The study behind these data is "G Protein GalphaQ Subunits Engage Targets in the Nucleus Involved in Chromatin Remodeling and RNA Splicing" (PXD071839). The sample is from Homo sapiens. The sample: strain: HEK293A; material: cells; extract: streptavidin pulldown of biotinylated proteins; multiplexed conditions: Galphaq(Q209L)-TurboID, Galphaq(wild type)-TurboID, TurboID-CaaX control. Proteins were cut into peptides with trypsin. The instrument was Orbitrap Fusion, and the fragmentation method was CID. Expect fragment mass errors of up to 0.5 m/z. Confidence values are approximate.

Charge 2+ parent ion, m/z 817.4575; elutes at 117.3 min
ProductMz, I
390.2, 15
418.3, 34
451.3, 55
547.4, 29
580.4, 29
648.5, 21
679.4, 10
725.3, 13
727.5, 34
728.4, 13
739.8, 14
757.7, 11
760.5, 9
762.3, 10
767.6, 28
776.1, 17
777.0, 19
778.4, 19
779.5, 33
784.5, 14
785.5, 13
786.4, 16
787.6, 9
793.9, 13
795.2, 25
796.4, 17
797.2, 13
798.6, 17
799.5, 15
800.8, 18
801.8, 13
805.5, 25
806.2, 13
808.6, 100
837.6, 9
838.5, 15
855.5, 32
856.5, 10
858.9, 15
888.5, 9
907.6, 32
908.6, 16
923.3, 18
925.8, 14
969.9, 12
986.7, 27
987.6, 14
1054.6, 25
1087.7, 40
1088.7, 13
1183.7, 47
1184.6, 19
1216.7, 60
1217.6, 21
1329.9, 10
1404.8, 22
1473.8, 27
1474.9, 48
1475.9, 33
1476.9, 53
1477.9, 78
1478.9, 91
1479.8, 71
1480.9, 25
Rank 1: (tmtpro)-IETMQFEK(tmtpro) - secure, 99%
Chemical formula: C61[13C]14H122N12[15N]4O21S; Monoisotopic mass: 1632.9042 Da; Mass error: -2.3 ppm; Residues whose order the peaks leave open: none
Fragment assignments: b1 at 418.3, y1 at 451.3, b2 at 547.4, y2 at 580.4, b3 at 648.5, y3 at 727.5, y3 iso1 at 728.4, b4 at 779.5, prec-H2O++ at 808.6, y4-H2O at 837.6, y4-NH3 at 838.5, y4 at 855.5, y4 iso1 at 856.5, b5 at 907.6, b5 iso1 at 908.6, y5 at 986.7, y5 iso1 at 987.6, b6 at 1054.6, y6 at 1087.7, y6 iso1 at 1088.7, b7 at 1183.7, b7 iso1 at 1184.6, y7 at 1216.7, y7 iso1 at 1217.6